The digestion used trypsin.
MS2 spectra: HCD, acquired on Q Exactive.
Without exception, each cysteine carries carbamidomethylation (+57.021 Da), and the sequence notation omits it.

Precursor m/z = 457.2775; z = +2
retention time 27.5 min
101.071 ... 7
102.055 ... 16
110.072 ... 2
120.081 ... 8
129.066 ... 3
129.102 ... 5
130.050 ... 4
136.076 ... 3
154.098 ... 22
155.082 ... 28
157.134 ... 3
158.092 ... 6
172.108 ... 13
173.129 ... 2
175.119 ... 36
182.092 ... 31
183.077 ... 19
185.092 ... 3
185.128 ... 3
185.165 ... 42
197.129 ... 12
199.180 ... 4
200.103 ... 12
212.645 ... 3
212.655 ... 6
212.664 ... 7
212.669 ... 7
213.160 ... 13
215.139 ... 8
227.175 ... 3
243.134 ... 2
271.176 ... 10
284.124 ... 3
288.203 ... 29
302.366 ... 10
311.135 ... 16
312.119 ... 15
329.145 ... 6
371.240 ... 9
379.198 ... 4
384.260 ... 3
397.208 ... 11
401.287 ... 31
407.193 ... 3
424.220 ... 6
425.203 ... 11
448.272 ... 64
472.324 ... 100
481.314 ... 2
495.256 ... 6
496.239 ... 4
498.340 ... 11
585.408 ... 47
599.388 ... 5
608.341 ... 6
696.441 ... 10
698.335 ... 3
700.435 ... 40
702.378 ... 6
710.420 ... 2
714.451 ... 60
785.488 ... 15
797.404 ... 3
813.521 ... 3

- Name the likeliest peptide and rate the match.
  QAEIAILR
How sure: firm, 99%
Also possible: -

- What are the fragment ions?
  y1 +R at 175.119; y2 +L at 288.203; y3 +I at 401.287; y4 +A at 472.324; y5 +I at 585.408; y6 +E at 714.451; y7 +A at 785.488; b2 +QA at 200.103; b3 +E at 329.145; y1-NH3 at 158.092; y2-NH3 at 271.176; y3-NH3 at 384.260; y6-H2O at 696.441; b2-H2O at 182.092; b2-NH3 at 183.077; b3-H2O at 311.135; b3-NH3 at 312.119; b4-H2O at 424.220; b4-NH3 at 425.203; b5-H2O at 495.256; b5-NH3 at 496.239; b6-H2O at 608.341; a1 at 101.071; a2 at 172.108; prec-H2O++ at 448.272; internal IA-CO at 157.134; internal IA at 185.128; internal IL-CO at 199.180; internal EI-CO at 215.139; internal IL at 227.175; internal EI at 243.134; imm. E at 102.055
Apparently also in the isolation window: VITTPILR/2 at m/z 456.80, with b2 at 213.160; y4 at 498.340; y5 at 599.388; y6 at 700.435; y7 at 813.521